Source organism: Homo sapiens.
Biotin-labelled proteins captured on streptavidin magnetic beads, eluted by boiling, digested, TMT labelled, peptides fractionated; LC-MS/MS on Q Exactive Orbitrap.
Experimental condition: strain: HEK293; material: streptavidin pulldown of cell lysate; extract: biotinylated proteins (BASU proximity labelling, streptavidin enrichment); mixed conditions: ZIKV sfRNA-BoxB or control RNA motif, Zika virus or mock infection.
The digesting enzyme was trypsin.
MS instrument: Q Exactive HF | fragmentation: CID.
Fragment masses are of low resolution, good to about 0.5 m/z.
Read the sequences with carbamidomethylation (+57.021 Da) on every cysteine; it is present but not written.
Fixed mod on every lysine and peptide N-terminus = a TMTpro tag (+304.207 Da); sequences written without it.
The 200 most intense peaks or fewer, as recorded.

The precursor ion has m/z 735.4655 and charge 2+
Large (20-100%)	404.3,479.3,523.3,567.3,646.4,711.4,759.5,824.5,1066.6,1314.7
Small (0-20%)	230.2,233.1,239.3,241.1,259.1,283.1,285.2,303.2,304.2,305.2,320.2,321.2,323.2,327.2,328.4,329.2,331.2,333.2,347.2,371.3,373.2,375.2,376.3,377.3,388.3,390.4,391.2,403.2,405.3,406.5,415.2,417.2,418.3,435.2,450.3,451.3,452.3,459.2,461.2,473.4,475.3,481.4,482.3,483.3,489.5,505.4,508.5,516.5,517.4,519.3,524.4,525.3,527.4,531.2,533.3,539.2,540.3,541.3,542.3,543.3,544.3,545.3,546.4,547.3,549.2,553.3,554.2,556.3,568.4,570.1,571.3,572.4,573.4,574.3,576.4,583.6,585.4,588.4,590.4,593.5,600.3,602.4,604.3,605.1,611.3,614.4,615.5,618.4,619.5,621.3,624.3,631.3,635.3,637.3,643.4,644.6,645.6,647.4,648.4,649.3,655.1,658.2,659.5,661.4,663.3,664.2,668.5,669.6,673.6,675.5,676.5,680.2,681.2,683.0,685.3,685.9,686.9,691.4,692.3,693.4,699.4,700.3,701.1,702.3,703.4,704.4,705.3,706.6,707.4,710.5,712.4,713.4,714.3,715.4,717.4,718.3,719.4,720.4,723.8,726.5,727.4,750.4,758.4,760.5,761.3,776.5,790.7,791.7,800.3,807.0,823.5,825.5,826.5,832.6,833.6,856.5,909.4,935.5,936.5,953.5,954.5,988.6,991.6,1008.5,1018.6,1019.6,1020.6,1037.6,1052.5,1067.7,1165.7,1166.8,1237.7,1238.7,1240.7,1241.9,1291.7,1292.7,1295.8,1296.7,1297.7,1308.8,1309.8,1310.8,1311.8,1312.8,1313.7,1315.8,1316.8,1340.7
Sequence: VLEIPYK [0.99]
Precursor error: +1.0 ppm; Bonds covered: 6 of 6; Order not shown by the fragments: none
Assignments: 376.3 a1; 404.3 b1; 405.3 b1 isotope; 451.3 y1; 452.3 y1 isotope; 517.4 b2; 614.4 y2; 615.5 y2 isotope; 646.4 b3; 647.4 b3 isotope; 711.4 y3; 712.4 y3 isotope; 726.5 precursor-H2O²⁺; 759.5 b4; 760.5 b4 isotope; 824.5 y4; 825.5 y4 isotope; 935.5 y5-H2O; 936.5 y5-H2O isotope; 953.5 y5; 954.5 y5 isotope; 1019.6 b6; 1020.6 b6 isotope; 1066.6 y6; 1067.7 y6 isotope